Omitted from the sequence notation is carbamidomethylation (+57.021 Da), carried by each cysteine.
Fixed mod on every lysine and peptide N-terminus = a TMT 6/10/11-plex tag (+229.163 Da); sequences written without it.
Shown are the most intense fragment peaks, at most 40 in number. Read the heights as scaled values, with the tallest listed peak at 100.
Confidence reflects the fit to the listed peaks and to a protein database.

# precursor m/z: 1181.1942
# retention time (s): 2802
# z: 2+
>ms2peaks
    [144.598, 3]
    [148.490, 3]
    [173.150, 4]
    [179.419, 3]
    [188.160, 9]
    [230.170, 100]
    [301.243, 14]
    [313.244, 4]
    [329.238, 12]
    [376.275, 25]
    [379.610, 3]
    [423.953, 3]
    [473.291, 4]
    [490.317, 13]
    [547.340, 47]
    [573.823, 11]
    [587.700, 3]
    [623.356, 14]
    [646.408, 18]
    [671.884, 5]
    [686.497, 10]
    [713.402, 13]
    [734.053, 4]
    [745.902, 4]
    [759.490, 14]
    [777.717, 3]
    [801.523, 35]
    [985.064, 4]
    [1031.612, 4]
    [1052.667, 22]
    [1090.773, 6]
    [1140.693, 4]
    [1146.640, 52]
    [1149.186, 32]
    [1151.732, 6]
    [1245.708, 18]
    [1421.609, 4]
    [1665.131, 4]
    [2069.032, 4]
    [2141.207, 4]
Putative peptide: VKDTEDVPM[+15.9949]ILVGNK
Estimated probability: 90%
Modified residues: oxidation on M9; Calculated monoisotopic mass: 2360.3594 Da; Mass error: +6.1 ppm; Bond coverage: 12 of 14; Precursor neutral mass: 2360.374 Da
Peak identities: 230.170 [whole tag] | 1146.640 [b6] | 547.340 [y3] | 801.523 [b3] | 1149.186 [precursor-CH4SO++] | 376.275 [y1] | 1052.667 [y8-CH4SO] | 1245.708 [b7] | 646.408 [y4] | 623.356 [b7++] | 301.243 [a1] | 759.490 [y5] | 490.317 [y2] | 329.238 [b1] | 686.497 [b2] | 1151.732 [y9-CH4SO] | 671.884 [b8++] | 473.291 [y2-NH3] | 1031.612 [b5]

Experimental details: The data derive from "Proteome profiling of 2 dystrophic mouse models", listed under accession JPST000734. Derived from Mus musculus. Conditions of this sample: strain: C57BL/6 background; material: tibialis anterior muscle; health: mixed: healthy and Duchenne muscular dystrophy models; multiplexed genotypes: wild type, mdx, mdx52 (3 mice each); fraction: IEF fraction 58. Proteins were cut into peptides with trypsin. Acquisition details: instrument Q Exactive, fragmentation HCD.